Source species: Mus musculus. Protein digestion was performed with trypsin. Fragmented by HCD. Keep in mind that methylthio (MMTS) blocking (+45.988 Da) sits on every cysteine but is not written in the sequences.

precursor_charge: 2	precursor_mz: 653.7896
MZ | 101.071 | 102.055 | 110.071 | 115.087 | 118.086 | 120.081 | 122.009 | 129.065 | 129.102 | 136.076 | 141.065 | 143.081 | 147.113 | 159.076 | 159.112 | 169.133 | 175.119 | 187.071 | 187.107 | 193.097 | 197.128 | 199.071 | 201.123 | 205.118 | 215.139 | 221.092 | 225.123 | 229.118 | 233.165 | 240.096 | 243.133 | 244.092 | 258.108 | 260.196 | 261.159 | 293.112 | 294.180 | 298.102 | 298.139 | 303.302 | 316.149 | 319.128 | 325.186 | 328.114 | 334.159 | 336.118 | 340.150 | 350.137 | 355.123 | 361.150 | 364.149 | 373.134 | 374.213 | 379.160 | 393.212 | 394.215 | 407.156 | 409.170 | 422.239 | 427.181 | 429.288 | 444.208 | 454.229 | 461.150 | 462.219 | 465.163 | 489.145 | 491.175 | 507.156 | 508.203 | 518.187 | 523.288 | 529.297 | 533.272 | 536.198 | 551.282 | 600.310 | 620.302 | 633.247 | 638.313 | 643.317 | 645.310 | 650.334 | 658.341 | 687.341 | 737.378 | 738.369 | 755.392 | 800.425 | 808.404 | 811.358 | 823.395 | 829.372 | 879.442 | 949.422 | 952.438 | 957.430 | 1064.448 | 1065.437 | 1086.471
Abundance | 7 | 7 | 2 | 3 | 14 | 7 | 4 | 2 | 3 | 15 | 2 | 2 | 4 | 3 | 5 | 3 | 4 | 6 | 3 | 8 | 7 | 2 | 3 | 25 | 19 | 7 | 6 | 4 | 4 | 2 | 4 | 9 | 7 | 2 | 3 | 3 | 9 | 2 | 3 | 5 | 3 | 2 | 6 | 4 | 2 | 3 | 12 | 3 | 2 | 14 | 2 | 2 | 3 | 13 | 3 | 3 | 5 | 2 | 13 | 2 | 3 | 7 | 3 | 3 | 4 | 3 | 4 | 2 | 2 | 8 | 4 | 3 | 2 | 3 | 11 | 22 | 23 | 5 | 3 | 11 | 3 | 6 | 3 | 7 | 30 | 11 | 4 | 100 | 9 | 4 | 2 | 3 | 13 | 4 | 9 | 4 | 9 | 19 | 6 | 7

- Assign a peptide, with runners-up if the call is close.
  EIDCLSPEAQR
Estimated confidence: confident, 99%
Lower-ranked matches: n/a

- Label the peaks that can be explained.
  175.119: y1, 374.213: y3, 600.310: y5, 687.341: y6, 800.425: y7, 949.422: y8, 1064.448: y9, 243.133: b2, 507.156: b4, 225.123: b2-H2O, 340.150: b3-H2O, 489.145: b4-H2O, 102.055: a1, 215.139: a2, 298.139: int. PEA, 101.071: imm(Q)

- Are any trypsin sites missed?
  Missed sites: 0.

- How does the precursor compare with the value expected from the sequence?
  The theoretical value, m/z 653.7919, yields a relative error of -3.6 ppm.

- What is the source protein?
  Leucine-rich repeat flightless-interacting protein 1 (Lrrfip1, Q3UZ39), residues 11 to 21.

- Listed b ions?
  b2 and b4.